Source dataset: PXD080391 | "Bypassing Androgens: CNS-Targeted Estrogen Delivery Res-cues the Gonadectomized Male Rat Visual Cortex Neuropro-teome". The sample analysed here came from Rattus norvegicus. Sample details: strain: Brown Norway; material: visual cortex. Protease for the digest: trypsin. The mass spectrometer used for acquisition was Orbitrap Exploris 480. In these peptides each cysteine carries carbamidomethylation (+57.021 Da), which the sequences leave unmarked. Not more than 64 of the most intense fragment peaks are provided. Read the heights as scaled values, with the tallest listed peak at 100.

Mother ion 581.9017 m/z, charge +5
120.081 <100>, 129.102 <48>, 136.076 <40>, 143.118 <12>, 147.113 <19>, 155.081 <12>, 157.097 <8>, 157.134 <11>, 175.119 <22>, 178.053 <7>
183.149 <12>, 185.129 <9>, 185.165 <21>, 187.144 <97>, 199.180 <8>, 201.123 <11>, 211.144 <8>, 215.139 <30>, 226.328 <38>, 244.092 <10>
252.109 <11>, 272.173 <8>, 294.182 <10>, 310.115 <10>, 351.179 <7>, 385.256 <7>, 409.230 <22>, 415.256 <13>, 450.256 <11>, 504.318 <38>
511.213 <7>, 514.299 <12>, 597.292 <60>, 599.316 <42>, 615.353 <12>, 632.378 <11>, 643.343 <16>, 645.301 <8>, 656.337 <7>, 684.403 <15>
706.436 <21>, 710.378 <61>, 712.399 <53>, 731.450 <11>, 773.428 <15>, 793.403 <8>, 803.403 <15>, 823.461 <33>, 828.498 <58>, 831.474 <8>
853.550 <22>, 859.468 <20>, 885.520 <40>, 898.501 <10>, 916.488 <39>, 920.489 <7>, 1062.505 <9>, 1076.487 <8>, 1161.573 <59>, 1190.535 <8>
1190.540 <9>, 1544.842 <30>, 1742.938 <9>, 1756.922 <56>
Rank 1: IVNHPTMLQDPDVREFLEKEELPR
Conf.: 90%
Intensity explained: 19%
Backbone bonds with an ion: 8 of 23
From protein: Sorting nexin-1 (Snx1, Q99N27)
Position in protein: 249-272
Taxon: Rattus norvegicus
Order taken from the database: I1-M7, L8-D10, P11-D12, V13-K19
Fragment matches: imm. F (120.081), y1 (175.119), a2 (185.165), y2 (272.173), y3 (385.256), y4 (514.299), y5 (643.343), b7 (793.403), y12 (1544.842), y14 (1756.922)
Further peaks fit a co-eluting peptide: IAREEIFGPVQPLFK/3 at m/z 582.00, with y1 (147.113), b2 (185.129), y2 (294.182), y4 (504.318), b5 (599.316), y5 (632.378), b6 (712.399), y6 (731.450), y7 (828.498), b7 (859.468), y8 (885.520), b8 (916.488)